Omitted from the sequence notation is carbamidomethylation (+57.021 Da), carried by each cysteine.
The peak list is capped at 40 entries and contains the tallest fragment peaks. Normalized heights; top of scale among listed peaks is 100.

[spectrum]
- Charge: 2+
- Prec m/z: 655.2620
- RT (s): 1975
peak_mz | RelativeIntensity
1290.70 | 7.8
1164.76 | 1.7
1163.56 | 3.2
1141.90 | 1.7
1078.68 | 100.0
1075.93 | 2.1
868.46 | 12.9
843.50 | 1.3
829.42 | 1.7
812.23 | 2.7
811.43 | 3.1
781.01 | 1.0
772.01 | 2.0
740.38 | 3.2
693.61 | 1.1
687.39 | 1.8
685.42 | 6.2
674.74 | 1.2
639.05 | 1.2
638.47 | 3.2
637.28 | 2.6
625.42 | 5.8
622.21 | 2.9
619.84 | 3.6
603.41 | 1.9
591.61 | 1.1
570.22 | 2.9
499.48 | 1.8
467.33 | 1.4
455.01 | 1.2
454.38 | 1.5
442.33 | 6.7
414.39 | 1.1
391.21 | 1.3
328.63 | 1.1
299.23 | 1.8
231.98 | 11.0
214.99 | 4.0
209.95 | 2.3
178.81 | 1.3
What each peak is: y3 +CCK 467.33, y5 +SA 625.42, y6 +D 740.38, y7 +A 811.43, y8 +G 868.46, y10 +PI 1078.68, y11 2+ +C 619.84, b2 +AC 231.98, b4 +PI 442.33, b7 +GAD 685.42, b9 +SA 843.50, b11 +CC 1163.56, b11 iso1 1164.76
Matches: {"ACPIGADSACCK": "99%"}
Chemical formula: C50H84N16O19S3
Explained intensity: 74%
Cleavages seen: 8 of 11
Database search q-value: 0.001
Order not fixed by the main ion series: P3-I4, S8-A9

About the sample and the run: Origin (species): Desulfonema limicola str. Jadebusen. Cell pellets lysed in urea/thiourea buffer, reduced, alkylated, trypsin in-solution digest; 1 µg peptides on nanoRSLC trap plus 25 cm C18 column, 240-min gradient, captive spray ESI positive, amaZon speed ETD ion trap, top-20 MS/MS. Experimental condition: strain: Jadebusen; material: cells; extract: whole-cell urea/thiourea lysate, tryptic in-solution digest (shotgun). Digestion was done with trypsin. Measurements were performed with Bruker Daltonics amaZon series as the instrument. Fragment tolerance: 0.5 m/z.